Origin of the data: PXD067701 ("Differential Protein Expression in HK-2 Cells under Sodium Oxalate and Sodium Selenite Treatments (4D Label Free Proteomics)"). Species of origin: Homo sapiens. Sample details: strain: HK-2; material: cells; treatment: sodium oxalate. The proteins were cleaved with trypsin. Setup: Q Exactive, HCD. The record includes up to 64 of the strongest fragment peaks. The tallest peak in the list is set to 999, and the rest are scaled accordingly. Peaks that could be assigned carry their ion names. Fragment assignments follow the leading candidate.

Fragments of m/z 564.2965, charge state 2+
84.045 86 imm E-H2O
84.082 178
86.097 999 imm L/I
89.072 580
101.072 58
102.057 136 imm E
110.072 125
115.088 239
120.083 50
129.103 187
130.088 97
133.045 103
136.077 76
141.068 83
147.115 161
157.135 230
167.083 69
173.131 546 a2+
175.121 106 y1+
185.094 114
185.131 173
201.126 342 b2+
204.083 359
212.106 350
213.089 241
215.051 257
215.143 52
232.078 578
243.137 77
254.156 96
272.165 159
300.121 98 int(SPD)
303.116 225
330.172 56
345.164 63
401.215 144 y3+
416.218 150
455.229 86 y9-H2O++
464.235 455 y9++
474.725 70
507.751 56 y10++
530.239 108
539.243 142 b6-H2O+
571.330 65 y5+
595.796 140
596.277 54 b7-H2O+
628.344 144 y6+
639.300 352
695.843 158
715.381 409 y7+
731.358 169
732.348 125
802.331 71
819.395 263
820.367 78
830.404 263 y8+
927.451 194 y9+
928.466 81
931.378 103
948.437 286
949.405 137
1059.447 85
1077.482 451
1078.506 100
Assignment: ISPDSGGLPER (firm)
Error: +14.7 ppm; Intensity explained: 35%; Backbone bonds with an ion: 8 of 10; From protein: Far upstream element-binding protein 2 (KHSRP, Q92945); Taxon: Homo sapiens; Cleavage: one end was not made by the enzyme; Residues whose order the peaks leave open: G7-L8, P9-E10